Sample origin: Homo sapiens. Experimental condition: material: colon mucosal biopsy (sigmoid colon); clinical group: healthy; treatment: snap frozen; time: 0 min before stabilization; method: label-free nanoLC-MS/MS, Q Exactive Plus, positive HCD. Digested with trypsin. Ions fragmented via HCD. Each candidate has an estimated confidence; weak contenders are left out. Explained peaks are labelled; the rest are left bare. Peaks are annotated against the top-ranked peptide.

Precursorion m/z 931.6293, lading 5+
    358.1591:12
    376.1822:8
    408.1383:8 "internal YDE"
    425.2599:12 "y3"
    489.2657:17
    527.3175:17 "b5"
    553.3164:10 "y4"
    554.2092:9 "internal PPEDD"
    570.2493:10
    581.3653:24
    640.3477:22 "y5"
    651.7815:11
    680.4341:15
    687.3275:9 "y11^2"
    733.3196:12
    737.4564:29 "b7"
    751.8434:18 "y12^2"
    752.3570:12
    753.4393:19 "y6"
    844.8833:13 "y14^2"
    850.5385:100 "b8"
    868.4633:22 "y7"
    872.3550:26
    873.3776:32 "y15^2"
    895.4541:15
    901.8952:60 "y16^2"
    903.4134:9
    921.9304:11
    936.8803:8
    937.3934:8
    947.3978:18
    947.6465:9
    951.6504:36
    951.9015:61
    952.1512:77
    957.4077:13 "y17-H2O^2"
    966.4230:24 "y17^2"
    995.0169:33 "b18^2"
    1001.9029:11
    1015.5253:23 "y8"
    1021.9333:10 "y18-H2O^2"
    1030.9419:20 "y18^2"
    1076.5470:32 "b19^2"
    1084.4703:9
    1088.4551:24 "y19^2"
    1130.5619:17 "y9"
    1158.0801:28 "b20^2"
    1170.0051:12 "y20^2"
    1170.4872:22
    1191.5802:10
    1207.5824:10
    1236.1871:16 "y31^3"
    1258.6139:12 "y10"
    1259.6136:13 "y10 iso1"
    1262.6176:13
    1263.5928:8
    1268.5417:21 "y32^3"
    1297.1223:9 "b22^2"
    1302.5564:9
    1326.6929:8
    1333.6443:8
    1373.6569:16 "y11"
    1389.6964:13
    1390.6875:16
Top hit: AVVKEPLLPPEDDTRDNVYYYDEEGGGEEDQDFDLSQLHR selected as M+1
P(correct): 90%
Modifications: none | Monoisotopic mass: 4652.1103 Da | Matched intensity: 57% | Backbone bonds with an ion: 23 of 39 | Organism: Homo sapiens | Order taken from the database: A1-E5, P6-L7, P10-V18, G27-E28, L38-R40